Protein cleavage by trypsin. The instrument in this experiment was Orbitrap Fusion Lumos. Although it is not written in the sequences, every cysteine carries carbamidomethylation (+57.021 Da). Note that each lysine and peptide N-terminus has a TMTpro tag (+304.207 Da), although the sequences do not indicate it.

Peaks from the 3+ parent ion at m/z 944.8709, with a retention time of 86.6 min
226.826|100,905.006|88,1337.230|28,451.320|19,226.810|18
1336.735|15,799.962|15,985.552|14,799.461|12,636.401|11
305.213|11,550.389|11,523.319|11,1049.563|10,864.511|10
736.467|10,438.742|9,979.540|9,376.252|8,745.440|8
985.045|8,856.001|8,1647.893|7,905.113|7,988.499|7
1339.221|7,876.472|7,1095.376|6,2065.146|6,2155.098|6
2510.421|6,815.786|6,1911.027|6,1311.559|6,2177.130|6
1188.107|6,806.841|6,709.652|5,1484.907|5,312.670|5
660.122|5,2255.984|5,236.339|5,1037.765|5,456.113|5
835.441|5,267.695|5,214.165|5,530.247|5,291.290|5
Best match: AFLIDDAKDIQEEWVK
Probability: 99%
Other candidates: n/a
Formula: C112[13C]21H209N23[15N]6O37
Precursor error: +0.6 ppm
Backbone bonds with an ion: 10 of 15
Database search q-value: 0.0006
Precursor neutral mass: 2831.591 Da
Order taken from the database: I4-D5, A7-D9, Q11-E13
Explained peaks:
305.213,whole tag
376.252,b1
451.320,y1
523.319,b2
550.389,y2
636.401,b3
736.467,y3
799.461,b9++
799.962,b9++ M+1
856.001,b10++
864.511,b5
979.540,b6
985.045,y11++
985.552,y11++ M+1